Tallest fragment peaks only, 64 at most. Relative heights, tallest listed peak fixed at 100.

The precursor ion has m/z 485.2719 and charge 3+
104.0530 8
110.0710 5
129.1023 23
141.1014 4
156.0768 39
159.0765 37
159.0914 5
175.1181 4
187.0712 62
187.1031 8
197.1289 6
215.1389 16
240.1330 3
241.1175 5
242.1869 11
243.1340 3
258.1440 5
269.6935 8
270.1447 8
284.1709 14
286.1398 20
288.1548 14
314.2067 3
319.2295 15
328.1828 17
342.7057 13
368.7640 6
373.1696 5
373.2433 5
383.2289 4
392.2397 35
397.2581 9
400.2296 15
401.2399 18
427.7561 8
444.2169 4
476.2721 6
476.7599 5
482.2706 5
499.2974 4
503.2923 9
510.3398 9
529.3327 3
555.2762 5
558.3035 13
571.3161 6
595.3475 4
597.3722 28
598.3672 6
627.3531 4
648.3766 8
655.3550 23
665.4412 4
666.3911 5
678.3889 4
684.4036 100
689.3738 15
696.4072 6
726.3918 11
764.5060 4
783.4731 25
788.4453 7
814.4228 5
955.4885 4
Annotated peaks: nothing assigned
Candidate sequences: unknown
Measured neutral mass: 1452.794 Da

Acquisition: The sample was taken from Akkermansia muciniphila ATCC BAA-835. Sample details: strain: MucT (ATCC BAA-835); material: cells; medium: basal medium; treatment: vehicle control; time: 12 h. Digestion enzyme: trypsin. Spectra from Orbitrap Exploris 480, fragmentation method HCD.